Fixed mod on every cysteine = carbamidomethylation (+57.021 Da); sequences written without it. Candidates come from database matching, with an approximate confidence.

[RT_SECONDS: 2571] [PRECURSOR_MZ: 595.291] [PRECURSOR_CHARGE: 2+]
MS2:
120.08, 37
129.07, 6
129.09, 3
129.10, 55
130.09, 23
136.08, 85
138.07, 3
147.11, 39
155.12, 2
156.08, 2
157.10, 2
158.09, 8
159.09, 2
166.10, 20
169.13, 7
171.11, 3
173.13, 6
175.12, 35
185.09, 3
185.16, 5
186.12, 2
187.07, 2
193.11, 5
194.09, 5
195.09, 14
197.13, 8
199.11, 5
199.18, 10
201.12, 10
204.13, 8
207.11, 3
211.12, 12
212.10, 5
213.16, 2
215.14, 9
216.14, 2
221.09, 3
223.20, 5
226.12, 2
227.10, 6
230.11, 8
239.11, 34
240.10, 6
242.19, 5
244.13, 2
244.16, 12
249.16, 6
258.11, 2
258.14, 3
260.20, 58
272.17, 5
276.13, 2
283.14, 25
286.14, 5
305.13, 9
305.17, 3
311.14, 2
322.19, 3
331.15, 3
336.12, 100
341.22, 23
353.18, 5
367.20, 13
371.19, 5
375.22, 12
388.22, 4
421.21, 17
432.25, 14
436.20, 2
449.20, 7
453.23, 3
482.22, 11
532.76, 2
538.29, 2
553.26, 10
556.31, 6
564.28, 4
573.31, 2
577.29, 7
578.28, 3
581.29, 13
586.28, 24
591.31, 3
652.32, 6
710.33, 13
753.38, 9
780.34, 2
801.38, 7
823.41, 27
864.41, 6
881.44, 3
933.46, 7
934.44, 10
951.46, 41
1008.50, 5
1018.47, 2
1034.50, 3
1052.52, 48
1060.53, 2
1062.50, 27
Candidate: HTQLEQMFR
Conf.: secure
Next best: nothing close
Modifications: none | Share of listed intensity explained: 28% | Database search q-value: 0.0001 | Protein: Ribosome maturation protein SBDS (Sbds, P70122)
Identified fragments: y8 (1052.52) | y7 (951.46) | imm F (120.08) | y1 (175.12) | b2 (239.11) | y6 (823.41) | parent-H2O++ (586.28) | y5 (710.33) | y4 (581.29) | a2 (211.12) | y7-NH3 (934.44) | y1-NH3 (158.09) | y7-H2O (933.46) | internal QLE (371.19) | internal QLE-H2O (353.18) | y3 (453.23) | y2 (322.19) | y3-NH3 (436.20)

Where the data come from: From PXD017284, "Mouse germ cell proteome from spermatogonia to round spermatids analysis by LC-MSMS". Derived from Mus musculus. Sample details: material: male germ cells; fraction: fraction 3. Protein digestion was performed with trypsin. Instrument: Q Exactive HF (fragmentation by HCD).